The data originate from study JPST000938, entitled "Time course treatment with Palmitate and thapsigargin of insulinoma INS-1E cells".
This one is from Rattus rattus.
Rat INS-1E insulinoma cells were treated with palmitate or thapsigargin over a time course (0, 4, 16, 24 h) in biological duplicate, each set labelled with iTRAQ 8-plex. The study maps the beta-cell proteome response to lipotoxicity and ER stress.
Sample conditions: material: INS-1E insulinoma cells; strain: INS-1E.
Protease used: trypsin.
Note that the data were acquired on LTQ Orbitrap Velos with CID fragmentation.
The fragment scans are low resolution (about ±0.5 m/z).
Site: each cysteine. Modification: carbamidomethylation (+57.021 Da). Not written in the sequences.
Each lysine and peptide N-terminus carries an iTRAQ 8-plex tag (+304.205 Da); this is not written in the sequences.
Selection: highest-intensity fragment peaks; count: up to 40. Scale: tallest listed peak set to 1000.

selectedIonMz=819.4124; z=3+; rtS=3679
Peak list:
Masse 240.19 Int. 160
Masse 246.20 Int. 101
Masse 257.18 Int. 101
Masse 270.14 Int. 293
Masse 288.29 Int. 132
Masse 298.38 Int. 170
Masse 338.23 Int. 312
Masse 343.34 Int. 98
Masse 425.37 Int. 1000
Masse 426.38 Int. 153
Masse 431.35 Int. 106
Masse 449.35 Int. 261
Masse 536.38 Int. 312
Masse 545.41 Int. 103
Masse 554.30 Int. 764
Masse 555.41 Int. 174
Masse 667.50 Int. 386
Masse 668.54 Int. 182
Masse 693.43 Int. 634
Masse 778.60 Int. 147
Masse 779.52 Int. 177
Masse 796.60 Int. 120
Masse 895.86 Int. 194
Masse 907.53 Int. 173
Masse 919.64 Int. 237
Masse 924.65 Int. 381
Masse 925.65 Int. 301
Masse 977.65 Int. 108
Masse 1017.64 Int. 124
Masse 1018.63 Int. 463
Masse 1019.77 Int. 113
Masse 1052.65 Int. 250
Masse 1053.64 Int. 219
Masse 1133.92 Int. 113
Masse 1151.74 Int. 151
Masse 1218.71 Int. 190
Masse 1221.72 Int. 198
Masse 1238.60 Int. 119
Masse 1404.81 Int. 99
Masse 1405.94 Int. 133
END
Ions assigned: 338.23 (y2); 425.37 (y3); 554.30 (y4); 667.50 (y5); 796.60 (y6); 924.65 (y7); 1052.65 (y8); 1151.74 (y9); 1238.60 (y10); 449.35 (b2); 693.43 (b4); 919.64 (b6); 1018.63 (b7); 545.41 (b8^2); 1218.71 (b9); 1404.81 (b11); 895.86 (b14^2); 778.60 (y6-18); 779.52 (y6-17); 907.53 (y7-17); 1221.72 (y10-17); 431.35 (b2-18); 426.38 (y3 isotope); 555.41 (y4 isotope); 668.54 (y5 isotope); 1019.77 (b7 isotope)
First choice: GSPFPEVAESVQQELESYR
P(correct): 0.99
Modified residues: only the fixed ones | Calculated mass: 2455.2174 Da | Matched intensity: 75% | Backbone bonds with an ion: 14 of 18